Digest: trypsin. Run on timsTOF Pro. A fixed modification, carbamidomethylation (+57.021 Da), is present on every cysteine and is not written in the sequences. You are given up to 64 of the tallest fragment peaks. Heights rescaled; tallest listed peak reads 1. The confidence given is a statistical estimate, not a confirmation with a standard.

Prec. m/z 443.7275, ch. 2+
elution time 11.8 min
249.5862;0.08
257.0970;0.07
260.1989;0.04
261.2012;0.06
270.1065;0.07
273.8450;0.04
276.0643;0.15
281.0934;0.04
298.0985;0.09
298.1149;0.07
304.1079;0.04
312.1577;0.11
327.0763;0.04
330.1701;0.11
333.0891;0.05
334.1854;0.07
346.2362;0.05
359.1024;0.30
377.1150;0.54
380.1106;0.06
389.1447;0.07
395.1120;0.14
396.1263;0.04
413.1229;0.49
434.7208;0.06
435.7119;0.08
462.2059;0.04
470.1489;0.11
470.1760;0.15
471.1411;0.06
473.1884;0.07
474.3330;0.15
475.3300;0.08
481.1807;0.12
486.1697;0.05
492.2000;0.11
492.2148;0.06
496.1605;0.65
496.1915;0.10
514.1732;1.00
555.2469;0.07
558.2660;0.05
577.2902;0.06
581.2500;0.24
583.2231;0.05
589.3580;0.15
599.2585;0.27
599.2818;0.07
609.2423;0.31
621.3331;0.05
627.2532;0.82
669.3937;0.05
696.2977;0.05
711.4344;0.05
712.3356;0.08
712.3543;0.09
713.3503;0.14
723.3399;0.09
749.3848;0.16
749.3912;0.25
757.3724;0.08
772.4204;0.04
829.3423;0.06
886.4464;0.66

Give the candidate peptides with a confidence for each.
HCDTLLK (0.99)

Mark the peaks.
y2 at 260.1989, y4 at 474.3330, y5 at 589.3580, y6 at 749.3848, b2 at 298.0985, b3 at 413.1229, b4 at 514.1732, b5 at 627.2532, b3-H2O at 395.1120, b4-H2O at 496.1605, b5-H2O at 609.2423, a2 at 270.1065, a5 at 599.2585, precursor-H2O^2 at 434.7208, precursor at 886.4464, int CD at 276.0643, int DTL-H2O at 312.1577, int DTL at 330.1701, int CDT-H2O at 359.1024, int CDT at 377.1150

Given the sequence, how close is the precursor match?
The theoretical m/z is 443.7262, which gives an error of +2.9 ppm.

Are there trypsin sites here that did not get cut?
No site was missed.

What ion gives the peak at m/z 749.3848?
m/z 749.3848 is y6: the last 6 residues (CDTLLK), charge 1+.